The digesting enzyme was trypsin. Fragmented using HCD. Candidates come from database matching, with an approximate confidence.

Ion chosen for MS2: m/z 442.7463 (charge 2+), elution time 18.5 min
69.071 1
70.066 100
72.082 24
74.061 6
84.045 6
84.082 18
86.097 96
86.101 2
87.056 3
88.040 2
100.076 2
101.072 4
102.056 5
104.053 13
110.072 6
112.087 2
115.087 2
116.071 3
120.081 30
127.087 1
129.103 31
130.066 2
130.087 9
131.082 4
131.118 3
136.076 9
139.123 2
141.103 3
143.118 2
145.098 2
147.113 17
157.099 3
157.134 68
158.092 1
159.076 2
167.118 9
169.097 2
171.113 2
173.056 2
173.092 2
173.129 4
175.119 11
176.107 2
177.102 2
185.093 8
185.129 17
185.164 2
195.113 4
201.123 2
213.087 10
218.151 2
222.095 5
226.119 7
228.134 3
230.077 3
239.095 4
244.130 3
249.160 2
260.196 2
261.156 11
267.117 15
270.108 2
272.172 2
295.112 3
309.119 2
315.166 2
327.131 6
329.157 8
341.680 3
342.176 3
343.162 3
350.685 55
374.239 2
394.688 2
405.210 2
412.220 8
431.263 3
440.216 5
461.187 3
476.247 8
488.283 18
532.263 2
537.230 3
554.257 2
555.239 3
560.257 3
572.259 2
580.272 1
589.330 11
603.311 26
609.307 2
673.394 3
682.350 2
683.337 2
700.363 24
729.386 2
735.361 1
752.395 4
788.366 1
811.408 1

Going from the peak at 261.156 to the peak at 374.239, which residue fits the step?
The gap amounts to 113.083; the matching residue is leucine or isoleucine (L/I) at residue mass 113.084.

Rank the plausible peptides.
ALPDGGLNK
P(correct): 0.99
Alternatives: none in contention

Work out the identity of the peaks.
70.066,Imm-P
86.097,Imm-L/I
157.134,a2
350.685,y7 2+
129.103,y1-H2O
603.311,y6
700.363,y7
84.082,Imm-K-NH3
488.283,y5
147.113,y1
185.129,b2
261.156,y2
213.087,internal PD
130.087,y1-NH3
167.118,b2-H2O
185.093,internal PD-CO
327.131,internal PDGG
440.216,internal PDGGL
342.176,internal GGLN
87.056,Imm-N
228.134,internal LN
341.680,y7-H2O 2+
343.162,internal DGGL
244.130,y2-NH3
230.077,internal DGG
431.263,y4
270.108,internal PDG
88.040,Imm-D
554.257,internal PDGGLN
374.239,y3
682.350,y7-H2O
171.113,internal GL
143.118,internal GL-CO
683.337,y7-NH3
173.056,internal DG